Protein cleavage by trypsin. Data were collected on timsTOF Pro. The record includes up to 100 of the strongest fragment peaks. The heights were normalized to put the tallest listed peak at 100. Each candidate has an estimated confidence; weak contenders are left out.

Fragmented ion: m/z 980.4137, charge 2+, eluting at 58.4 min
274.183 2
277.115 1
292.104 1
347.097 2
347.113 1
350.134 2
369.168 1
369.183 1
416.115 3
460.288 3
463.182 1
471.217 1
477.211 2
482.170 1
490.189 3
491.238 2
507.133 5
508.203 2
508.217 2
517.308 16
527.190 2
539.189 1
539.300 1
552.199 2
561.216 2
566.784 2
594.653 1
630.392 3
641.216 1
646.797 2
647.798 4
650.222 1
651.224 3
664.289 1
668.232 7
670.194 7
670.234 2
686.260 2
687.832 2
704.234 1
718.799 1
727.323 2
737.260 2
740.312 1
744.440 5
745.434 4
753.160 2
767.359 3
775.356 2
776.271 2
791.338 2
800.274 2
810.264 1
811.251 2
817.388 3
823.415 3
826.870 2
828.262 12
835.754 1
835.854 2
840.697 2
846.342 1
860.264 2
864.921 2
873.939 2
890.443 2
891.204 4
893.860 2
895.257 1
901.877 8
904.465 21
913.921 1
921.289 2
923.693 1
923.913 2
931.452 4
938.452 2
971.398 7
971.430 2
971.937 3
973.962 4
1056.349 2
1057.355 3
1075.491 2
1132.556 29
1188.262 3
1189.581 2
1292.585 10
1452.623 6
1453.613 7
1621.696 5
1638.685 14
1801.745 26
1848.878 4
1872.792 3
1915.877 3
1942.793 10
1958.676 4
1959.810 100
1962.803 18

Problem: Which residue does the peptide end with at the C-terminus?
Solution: R, that is, arginine.

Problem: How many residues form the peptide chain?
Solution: The peptide has 17 residues.

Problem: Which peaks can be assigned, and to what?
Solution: 274.183 (y2), 350.134 (int. YGE), 460.288 (y4), 490.189 (b5-H2O), 507.133 (int. GEC(+57.02)C(+57.02)), 508.203 (b5), 517.308 (y5), 566.784 (y10++), 630.392 (y6), 646.797 (y11++), 650.222 (b6-H2O), 668.232 (b6), 744.440 (y7), 791.338 (y13++), 800.274 (a7), 810.264 (b7-H2O), 828.262 (b7), 904.465 (y8), 971.398 (p-H2O++), 1056.349 (b9), 1132.556 (y10), 1292.585 (y11), 1452.623 (y12), 1638.685 (y14), 1801.745 (y15), 1872.792 (y16), 1959.810 (p)

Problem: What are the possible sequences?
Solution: SAYGEC(+57.02)C(+57.02)PMC(+57.02)NLGSVVR
Assignment confidence: 0.99

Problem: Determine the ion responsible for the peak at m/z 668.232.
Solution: Identity of m/z 668.232: b6 - the first 6 residues (SAYGEC), charge 1+.

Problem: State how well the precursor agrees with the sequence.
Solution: Expected m/z 980.4126; deviation +1.1 ppm.